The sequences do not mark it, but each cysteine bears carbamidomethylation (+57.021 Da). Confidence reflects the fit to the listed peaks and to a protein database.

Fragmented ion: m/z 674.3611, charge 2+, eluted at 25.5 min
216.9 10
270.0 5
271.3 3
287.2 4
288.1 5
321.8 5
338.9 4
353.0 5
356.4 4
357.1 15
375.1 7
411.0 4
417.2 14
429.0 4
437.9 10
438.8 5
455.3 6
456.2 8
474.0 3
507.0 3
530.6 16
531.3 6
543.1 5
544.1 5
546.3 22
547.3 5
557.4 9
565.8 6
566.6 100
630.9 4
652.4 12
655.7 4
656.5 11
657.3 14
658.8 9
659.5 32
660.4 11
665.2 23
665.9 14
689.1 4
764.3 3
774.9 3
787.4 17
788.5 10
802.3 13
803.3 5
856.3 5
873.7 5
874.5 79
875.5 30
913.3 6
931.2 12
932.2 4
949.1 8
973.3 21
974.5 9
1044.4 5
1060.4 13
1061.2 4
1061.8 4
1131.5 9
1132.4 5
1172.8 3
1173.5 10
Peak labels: y3 = 417.2, y4 = 546.3, y5 = 659.5, y6 = 787.4, y7 = 874.5, y7(2+) = 437.9, y8 = 973.3, y9 = 1060.4, y9(2+) = 530.6, y10 = 1131.5, y10(2+) = 566.6, y11(2+) = 630.9, b2 = 216.9, b3 = 288.1, b4 = 375.1, b5 = 474.0, b7 = 689.1, b8 = 802.3, b9 = 931.2, b10 = 1044.4, b11 = 1173.5, y7-18 = 856.3, y10-18(2+) = 557.4, b3-18 = 270.0, b4-18 = 357.1, b5-18 = 456.2, b6-18 = 543.1, b9-18 = 913.3, prec-18(2+) = 665.2, y4+i = 547.3, y5+i = 660.4, y6+i = 788.5, b8+i = 803.3, y7+i = 875.5, b9+i = 932.2, y9+i = 1061.2, y10+i = 1132.4
Putative peptide: SEASVSKIEIER [99%]
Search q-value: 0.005 | Protein's organism: Trichococcus patagoniensis | Neutral mass: 1346.708 Da | Termini: one end was not made by the enzyme

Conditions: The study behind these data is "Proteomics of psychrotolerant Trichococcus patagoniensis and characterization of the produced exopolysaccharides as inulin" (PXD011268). Sample: Trichococcus patagoniensis. Sample conditions: strain: DSM 18806T; material: cells; treatment: growth at 30 °C; extract: French press lysate, in-gel tryptic digest; fraction: gel slice c. Protein digestion was performed with trypsin. Run on LTQ Orbitrap, fragmented with CID. Fragment masses are of low resolution, good to about 0.5 m/z.